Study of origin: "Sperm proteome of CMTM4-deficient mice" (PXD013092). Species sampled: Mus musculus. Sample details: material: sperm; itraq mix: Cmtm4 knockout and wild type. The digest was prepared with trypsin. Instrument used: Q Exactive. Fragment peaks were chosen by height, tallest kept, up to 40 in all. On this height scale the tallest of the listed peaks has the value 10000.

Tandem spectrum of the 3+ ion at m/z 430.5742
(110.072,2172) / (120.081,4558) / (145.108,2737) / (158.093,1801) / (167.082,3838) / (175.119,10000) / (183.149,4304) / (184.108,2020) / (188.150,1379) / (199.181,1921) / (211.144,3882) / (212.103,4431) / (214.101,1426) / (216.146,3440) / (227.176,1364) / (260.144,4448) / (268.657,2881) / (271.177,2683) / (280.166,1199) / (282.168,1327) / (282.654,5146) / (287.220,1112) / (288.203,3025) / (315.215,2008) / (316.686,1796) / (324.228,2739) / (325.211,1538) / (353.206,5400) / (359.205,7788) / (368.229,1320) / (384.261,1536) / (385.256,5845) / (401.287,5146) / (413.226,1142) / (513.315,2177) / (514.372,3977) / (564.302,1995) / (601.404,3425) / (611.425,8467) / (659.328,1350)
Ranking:
#1 [iTRAQ4plex]-HFTEFVPLR: very high
Mass error: -3.3 ppm
Observed mass: 1288.701 Da
Order not shown by the fragments: F2-E4, F5-V6
Peak labels: {"175.119": "y1 +R", "288.203": "y2 +L", "385.256": "y3 +P", "282.168": "b1 +[iTRAQ4plex]-H", "659.328": "b4 +FTE", "158.093": "y1-NH3", "271.177": "y2-NH3", "368.229": "y3-NH3", "110.072": "imm(H)", "120.081": "imm(F)", "145.108": "whole tag"}